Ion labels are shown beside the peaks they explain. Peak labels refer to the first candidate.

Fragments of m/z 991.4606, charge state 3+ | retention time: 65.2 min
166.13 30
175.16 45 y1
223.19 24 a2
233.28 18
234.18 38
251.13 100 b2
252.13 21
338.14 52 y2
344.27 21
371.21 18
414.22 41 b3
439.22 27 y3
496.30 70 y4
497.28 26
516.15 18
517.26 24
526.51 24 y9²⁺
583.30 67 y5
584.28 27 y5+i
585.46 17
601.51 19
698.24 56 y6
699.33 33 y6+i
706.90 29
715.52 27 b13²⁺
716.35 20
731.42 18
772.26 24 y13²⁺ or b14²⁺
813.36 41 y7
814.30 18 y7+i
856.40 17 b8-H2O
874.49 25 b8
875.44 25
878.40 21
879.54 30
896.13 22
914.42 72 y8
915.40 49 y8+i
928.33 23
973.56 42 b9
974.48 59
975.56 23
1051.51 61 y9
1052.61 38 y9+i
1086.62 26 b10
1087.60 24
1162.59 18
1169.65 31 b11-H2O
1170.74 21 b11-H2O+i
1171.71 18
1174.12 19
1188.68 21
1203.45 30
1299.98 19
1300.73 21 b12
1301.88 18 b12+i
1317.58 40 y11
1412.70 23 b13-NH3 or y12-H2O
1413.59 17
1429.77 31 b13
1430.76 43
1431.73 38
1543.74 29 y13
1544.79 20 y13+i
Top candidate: IHYTNTSGVLTLEILDC(+47.98)HTDDSGTYR
Estimated probability: 90%
Other contenders: none in contention
PTMs: trioxidation on C17; Molecular formula: C125H194N34O48S; Intensity explained: 62%; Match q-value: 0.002; Organism: Homo sapiens; Residues whose order the peaks leave open: I1-H2, T4-G8, T11-L12, D16-C17

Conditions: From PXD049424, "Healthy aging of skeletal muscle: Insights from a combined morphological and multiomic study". Taxon: Homo sapiens. The sample: material: skeletal muscle biopsy; clinical group: healthy (no neuromuscular disorder); extract: whole tissue protein lysate, tryptic digest. Peptides were generated by digestion with trypsin. The peptide ions were fragmented by HCD; the mass spectrometer was Orbitrap Fusion Lumos. Fragment tolerance: 0.5 m/z.